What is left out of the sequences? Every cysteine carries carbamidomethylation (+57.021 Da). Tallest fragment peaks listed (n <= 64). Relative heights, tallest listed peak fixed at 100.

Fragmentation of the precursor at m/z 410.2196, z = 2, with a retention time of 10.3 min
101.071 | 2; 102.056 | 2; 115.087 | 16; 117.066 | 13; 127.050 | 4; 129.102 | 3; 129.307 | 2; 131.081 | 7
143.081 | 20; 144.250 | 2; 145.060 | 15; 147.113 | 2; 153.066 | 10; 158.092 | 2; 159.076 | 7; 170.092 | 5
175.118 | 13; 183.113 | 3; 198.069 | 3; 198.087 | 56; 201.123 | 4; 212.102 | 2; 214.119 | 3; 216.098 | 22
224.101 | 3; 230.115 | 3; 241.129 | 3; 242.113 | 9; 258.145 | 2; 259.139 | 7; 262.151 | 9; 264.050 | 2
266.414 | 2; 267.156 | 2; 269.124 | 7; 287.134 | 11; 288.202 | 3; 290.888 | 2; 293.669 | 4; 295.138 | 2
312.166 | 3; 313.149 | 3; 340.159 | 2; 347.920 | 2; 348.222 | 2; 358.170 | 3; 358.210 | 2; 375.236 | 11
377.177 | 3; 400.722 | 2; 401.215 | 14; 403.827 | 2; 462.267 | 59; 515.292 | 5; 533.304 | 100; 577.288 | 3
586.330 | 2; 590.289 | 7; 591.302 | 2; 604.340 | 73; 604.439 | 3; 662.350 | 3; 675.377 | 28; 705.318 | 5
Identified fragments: {"115.087": "internal-AA-CO", "117.066": "a2", "127.050": "b2-H2O", "131.081": "internal-SA-CO", "143.081": "internal-AA", "145.060": "b2", "158.092": "y1-NH3", "159.076": "internal-SA", "175.118": "y1", "183.113": "internal-SL-H2O", "198.087": "b3-H2O", "201.123": "internal-SL", "212.102": "internal-SAA-H2O", "214.119": "internal-AAA", "216.098": "b3", "230.115": "internal-SAA", "259.139": "a4", "267.156": "y5^2", "269.124": "b4-H2O", "287.134": "b4", "288.202": "y2", "293.669": "y6-H2O^2", "340.159": "b5-H2O", "358.170": "b5", "358.210": "y3-NH3", "375.236": "y3", "401.215": "precursor-H2O^2", "462.267": "y4", "515.292": "y5-H2O", "533.304": "y5", "586.330": "y6-H2O", "604.340": "y6", "675.377": "y7"}
Leading candidate: GSAAASSLR (0.99)
Mods: none | Chemical formula: C32H58N12O13 | Explained intensity: 84% | Bond coverage: 7 of 8 | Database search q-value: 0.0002

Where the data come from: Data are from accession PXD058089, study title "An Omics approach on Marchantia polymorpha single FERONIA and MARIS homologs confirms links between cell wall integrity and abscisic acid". The sample is from Marchantia polymorpha. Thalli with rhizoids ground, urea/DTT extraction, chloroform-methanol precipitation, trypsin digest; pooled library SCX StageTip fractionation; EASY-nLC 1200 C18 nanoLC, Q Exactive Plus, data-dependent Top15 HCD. The peptides result from digestion with trypsin. Mass spectrometer: Q Exactive Plus. Fragmentation method: HCD.